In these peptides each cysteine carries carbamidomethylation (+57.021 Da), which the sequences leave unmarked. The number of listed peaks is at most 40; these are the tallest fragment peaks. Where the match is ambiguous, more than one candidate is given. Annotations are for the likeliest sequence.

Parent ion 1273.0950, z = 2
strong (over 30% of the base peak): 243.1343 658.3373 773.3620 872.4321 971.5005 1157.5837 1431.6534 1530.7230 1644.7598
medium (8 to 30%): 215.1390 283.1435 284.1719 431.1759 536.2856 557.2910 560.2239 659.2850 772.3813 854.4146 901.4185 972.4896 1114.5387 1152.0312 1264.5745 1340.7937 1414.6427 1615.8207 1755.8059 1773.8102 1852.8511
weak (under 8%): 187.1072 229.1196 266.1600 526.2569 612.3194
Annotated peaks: 284.1719 = y2, 557.2910 = y4, 658.3373 = y5, 773.3620 = y6, 872.4321 = y7, 971.5005 = y8, 1157.5837 = y9, 1431.6534 = y11, 1530.7230 = y12, 1644.7598 = y13, 1773.8102 = y14, 1152.0312 = y19++, 243.1343 = b2, 659.2850 = b6, 772.3813 = b7, 901.4185 = b8, 1114.5387 = b10, 266.1600 = y2-H2O, 854.4146 = y7-H2O, 1414.6427 = y11-NH3, 526.2569 = b5-H2O, 1755.8059 = b15-NH3, 215.1390 = a2, 1264.5745 = precursor-NH3++, 187.1072 = int(VS), 229.1196 = int(EV), 431.1759 = int(EVSD)
Best candidate: LEVSDDLENVCNWVVDTCLHK
P(correct): 99%
Could also be: none close
Chemical formula: C108H169N29O38S2; Error: +5.1 ppm; Bonds covered: 13 of 20; Order not shown by the fragments: L1-E2, V3-D6, C11-N12, C18-L19, H20-K21

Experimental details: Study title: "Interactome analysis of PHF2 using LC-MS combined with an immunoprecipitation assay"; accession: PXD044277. organism=Homo sapiens. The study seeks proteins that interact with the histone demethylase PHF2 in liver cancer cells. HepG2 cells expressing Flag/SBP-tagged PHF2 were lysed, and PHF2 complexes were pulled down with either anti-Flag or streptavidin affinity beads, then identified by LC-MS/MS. Sample details: strain: HepG2; material: cells; genotype: overexpression of Flag/SBP-tagged PHF2; extract: anti-Flag affinity pull-down; treatment: bait: Flag/SBP-PHF2. The proteins were cleaved with trypsin. Fragmentation: HCD; instrument: Q Exactive.